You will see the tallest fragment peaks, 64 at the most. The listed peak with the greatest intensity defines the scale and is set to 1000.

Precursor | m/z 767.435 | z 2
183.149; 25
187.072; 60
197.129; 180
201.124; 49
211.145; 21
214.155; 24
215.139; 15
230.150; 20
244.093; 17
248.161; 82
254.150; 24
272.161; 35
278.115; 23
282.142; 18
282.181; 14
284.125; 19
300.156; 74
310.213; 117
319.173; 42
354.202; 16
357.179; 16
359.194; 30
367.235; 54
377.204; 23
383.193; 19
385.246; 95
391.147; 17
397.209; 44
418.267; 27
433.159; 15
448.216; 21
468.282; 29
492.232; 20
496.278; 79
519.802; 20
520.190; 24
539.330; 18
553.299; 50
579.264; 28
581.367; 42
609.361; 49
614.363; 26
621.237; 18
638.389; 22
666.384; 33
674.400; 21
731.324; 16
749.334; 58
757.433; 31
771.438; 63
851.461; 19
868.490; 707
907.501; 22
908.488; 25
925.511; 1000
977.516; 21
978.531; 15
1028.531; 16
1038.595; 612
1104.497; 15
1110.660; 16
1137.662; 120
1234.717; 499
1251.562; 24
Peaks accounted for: y3 at 319.173, y4 at 448.216, y7 at 771.438, y8 at 868.490, y9 at 925.511, y10 at 1038.595, y10^2 at 519.802, y11 at 1137.662, y12 at 1234.717, y13^2 at 674.400, b2 at 187.072, b3 at 300.156, b4 at 397.209, b5 at 496.278, b6 at 609.361, b7 at 666.384, y8-NH3 at 851.461, y9-H2O at 907.501, y9-NH3 at 908.488, b3-H2O at 282.142, a3 at 272.161, a5 at 468.282, a6 at 581.367, a7 at 638.389, internal-LP-CO at 183.149, internal-PV at 197.129, internal-LP at 211.145, internal-LPV at 310.213, internal-PVLG at 367.235
Likeliest peptide: GELPVLGPPLIEGSR
Posterior probability: 99%
Close rivals: none
Mods: none
Chemical formula: C69H116N18O21
Calculated mass: 1532.8562 Da
Cleavages seen: 9 of 14
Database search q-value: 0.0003
From protein: Acetyl-CoA carboxylase, mitochondrial (HFA1, P32874)
Residues: 852-866
Species: Saccharomyces cerevisiae
Precursor neutral mass: 1532.855 Da
Stretches of unproven order: G1-E2, P9-I11, G13-R15

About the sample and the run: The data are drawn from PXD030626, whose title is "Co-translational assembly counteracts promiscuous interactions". The sample material stems from Saccharomyces cerevisiae. Cleaved with trypsin. MS/MS acquired on Orbitrap Fusion Lumos. Fragments with a clear isotope pattern were recalculated as singly charged ions.